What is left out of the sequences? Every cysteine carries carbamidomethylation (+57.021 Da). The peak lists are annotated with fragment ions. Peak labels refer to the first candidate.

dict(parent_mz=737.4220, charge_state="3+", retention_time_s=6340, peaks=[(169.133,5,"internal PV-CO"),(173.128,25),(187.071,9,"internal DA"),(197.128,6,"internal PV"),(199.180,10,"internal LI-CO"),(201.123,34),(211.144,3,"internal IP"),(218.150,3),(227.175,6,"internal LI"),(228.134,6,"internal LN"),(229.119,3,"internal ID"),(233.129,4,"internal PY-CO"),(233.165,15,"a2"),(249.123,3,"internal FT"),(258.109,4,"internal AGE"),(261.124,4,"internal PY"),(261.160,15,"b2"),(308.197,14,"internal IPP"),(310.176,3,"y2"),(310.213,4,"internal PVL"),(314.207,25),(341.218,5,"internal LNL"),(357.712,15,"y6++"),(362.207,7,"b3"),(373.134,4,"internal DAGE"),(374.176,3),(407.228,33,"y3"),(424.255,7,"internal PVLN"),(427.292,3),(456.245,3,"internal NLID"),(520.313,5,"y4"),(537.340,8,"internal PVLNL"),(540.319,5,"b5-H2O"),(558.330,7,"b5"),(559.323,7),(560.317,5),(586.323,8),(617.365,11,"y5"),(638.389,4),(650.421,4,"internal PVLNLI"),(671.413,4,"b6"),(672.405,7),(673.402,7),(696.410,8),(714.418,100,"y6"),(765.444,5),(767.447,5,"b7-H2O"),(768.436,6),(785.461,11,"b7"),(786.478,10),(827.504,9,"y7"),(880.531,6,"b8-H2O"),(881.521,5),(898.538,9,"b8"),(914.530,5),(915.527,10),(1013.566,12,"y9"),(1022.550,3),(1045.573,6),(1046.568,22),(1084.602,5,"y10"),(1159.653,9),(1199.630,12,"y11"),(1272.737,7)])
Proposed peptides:
1. IFTPVLNLIDAGEIPPLPYK - 0.99
PTMs: none
Mass error: +2.0 ppm
Bond coverage: 15 of 19
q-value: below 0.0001
Observed mass: 2209.244 Da
Residues whose order the peaks leave open: I1-F2, P4-V5, G12-E13, Y19-K20
Probable co-eluting peptide: TVLIMELINNIAK, 2+, precursor 736.43. Ions: 201.123 = b2, 218.150 = y2, 314.207 = b3, 427.292 = b4, 559.323 = y5, 672.405 = y6, 914.530 = y8, 1045.573 = y9

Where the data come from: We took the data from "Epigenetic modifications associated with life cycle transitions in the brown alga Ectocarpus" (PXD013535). Source organism: Ectocarpus siliculosus. Sample conditions: strain: Ec32; material: histones from isolated nuclei; extract: acid-extracted histones, SDS-PAGE gel band, protease digest. Proteolytic enzyme: trypsin. Fragmentation was carried out by HCD, with Q Exactive HF-X as the instrument.